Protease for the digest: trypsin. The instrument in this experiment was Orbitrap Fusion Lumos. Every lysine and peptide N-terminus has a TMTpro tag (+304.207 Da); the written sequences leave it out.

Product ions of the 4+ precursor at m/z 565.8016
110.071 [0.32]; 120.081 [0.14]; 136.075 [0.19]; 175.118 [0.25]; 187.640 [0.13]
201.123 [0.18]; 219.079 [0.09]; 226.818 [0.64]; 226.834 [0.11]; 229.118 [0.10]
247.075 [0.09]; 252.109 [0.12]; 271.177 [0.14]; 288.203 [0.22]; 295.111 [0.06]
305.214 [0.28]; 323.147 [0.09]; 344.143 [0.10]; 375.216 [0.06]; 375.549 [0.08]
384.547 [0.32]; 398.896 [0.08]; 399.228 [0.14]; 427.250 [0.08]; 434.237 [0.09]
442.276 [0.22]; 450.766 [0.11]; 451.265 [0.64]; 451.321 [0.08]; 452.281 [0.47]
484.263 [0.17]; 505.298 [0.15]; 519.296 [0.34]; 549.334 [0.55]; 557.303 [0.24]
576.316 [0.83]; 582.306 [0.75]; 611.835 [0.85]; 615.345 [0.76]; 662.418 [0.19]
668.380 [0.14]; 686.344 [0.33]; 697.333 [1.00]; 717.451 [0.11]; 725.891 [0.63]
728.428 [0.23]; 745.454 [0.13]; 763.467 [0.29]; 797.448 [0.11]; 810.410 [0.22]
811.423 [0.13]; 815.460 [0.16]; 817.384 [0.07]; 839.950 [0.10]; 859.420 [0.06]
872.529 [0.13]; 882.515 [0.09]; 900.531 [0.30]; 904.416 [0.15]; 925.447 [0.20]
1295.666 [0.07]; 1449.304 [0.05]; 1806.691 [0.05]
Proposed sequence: PFITHHNALDLDMYLR, confident
Elemental formula: C97[13C]7H159N25[15N]2O27S
Calculated mass: 2259.1795 Da
Precursor error: -1.0 ppm
Explained intensity: 69%
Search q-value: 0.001
Residues the ladder does not order: P1-F2
Ions assigned:
697.333 → y5
611.835 → b8 2+
576.316 → b7 2+
582.306 → y4
451.265 → y3
725.891 → b10 2+
549.334 → b2
519.296 → b6 2+
384.547 → b7 3+
110.071 → imm. H
900.531 → b5
763.467 → b4
305.214 → cleaved tag
175.118 → y1
810.410 → y6
288.203 → y2
925.447 → y7
136.075 → imm. Y
662.418 → b3
201.123 → LD-CO internal
484.263 → b10 3+
668.380 → b9 2+
120.081 → imm. F
271.177 → y2-NH3
745.454 → b4-H2O
872.529 → a5
252.109 → HN internal
450.766 → b5 2+
839.950 → b12 2+
344.143 → DLD internal
229.118 → LD internal
882.515 → b5-H2O
247.075 → DM internal
434.237 → y3-NH3
323.147 → HNA internal
219.079 → DM-CO internal
295.111 → MY internal